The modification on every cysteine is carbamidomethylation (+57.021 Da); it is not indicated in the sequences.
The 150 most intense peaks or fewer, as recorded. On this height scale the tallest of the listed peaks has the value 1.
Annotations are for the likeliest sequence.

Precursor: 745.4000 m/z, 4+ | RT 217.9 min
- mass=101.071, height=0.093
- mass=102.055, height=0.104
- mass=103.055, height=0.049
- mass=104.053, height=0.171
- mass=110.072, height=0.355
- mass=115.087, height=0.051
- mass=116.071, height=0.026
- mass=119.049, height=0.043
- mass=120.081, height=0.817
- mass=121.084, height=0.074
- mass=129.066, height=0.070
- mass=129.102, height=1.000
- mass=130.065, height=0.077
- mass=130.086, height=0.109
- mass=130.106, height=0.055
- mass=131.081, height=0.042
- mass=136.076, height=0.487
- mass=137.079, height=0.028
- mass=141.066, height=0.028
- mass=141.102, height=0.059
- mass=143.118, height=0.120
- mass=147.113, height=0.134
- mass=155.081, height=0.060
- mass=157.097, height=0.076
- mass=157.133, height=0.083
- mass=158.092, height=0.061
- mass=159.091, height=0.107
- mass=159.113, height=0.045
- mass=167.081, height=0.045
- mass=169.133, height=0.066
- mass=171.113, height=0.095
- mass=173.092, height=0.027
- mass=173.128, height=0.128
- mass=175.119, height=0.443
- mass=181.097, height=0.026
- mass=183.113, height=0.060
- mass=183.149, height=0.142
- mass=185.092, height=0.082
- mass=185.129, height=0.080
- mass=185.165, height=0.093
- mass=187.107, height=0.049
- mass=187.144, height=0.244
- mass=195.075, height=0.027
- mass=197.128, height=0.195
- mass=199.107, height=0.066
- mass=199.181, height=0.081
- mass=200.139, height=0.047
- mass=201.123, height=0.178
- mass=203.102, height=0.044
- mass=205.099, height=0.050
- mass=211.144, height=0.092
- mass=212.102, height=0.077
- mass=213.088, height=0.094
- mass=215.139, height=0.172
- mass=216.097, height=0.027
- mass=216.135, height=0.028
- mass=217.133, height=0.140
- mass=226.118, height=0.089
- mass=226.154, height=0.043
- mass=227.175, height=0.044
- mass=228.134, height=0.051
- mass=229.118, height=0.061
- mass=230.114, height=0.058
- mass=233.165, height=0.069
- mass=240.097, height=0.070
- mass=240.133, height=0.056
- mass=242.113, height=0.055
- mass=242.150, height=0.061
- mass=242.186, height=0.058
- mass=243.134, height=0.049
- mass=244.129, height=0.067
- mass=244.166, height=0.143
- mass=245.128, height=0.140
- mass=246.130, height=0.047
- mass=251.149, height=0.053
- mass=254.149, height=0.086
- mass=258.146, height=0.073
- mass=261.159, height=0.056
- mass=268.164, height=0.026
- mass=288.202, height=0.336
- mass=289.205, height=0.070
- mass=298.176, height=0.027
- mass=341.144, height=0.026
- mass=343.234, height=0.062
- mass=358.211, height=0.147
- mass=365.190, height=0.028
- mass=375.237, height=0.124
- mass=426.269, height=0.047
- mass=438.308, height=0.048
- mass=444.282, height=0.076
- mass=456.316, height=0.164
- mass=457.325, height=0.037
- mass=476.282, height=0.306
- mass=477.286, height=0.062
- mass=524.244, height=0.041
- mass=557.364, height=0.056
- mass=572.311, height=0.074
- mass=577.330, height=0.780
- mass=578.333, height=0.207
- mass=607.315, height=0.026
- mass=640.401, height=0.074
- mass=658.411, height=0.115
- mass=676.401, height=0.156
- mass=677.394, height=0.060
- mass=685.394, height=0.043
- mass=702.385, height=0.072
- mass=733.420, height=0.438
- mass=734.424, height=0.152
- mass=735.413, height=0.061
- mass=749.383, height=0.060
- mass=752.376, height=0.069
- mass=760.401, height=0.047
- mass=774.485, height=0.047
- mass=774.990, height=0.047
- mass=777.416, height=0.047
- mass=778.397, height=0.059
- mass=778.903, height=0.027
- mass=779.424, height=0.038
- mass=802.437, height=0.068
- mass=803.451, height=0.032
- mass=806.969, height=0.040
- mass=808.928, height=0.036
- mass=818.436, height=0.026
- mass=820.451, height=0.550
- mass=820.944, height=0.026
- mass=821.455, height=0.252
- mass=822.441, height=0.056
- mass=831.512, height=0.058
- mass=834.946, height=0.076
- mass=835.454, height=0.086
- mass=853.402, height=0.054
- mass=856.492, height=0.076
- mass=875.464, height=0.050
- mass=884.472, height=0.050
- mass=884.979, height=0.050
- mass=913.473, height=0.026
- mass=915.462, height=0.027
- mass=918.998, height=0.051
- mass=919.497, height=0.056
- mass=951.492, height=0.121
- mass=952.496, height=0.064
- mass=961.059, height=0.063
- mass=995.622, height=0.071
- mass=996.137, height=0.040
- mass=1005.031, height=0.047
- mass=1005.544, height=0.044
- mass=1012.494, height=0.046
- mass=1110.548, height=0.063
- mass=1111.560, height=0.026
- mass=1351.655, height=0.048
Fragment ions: y1 +R 175.119 | y2 +L 288.202 | y3 +S 375.237 | y4 +T 476.282 | y5 +T 577.330 | y6 +V 676.401 | y7 +G 733.420 | y8 +S 820.451 | y9 +M 951.492 | b2 +TL 215.139 | b3 +K 343.234 | b4 +L 456.316 | b5 +T 557.364 | b6 +T 658.411 | b15++ 834.946 | y1-NH3 158.092 | y3-NH3 358.211 | y8-H2O 802.437 | b2-H2O 197.128 | b4-H2O 438.308 | b6-H2O 640.401 | b17-H2O++ 918.998 | b19-H2O++ 1005.031 | a2 187.144 | internal GV-CO 129.102 | internal AT-H2O 155.081 | internal GV 157.097 | internal VS-CO 159.113 | internal TP-CO 171.113 | internal AT 173.092 | internal VT-CO 173.128 | internal TP-H2O 181.097 | internal VT-H2O 183.113 | internal TT-H2O 185.092 | internal VS 187.107 | internal TP 199.107 | internal LN-CO 200.139 | internal VT 201.123 | internal TT 203.102 | internal SGV-H2O 226.118 | internal LN 228.134 | internal DL 229.118 | internal VSA-H2O 240.133 | internal LK 242.186 | internal SGV 244.129 | internal HL 251.149 | internal VSA 258.146 | internal LNH 365.190 | internal KLTT 444.282 | Imm-M 104.053 | Imm-H 110.072 | Imm-Y 136.076 | internal GV-CO isotope 130.106 | Imm-Y isotope 137.079 | y2 isotope 289.205 | y4 isotope 477.286 | y5 isotope 578.333 | y7 isotope 734.424 | y8 isotope 821.455 | b15++ isotope 835.454 | b17-H2O++ isotope 919.497 | y9 isotope 952.496
Match: TLKLTTPTYGDLNHLVSATMSGVTTSLR isolated at M+1
ID confidence: highly likely, 90%
Elemental formula: C129H217N35O43S
Bonds covered: 15 of 27
From protein: Tubulin beta-6 chain (TUBB6, Q9BUF5)
Residues: 214-241
Species: Homo sapiens
Order not shown by the fragments: T1-L2, P7-L15, V16-T19

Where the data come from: The origin of the sample is Homo sapiens. The study profiles proteomes of primary human endothelial cells and fibroblasts activated with interleukin 1-beta, fractionated into secreted, cytoplasmic and nuclear proteins, to define cell type-specific inflammatory signatures. This dataset holds the cytoplasmic fraction of untreated (control) normal human dermal fibroblasts, with biological and technical replicates. Sample details: material: primary fibroblasts; treatment: untreated control; extract: cytoplasmic fraction; method: LC-MS/MS data-dependent, Q Exactive, label-free. Proteins were digested with trypsin. Fragmentation = HCD.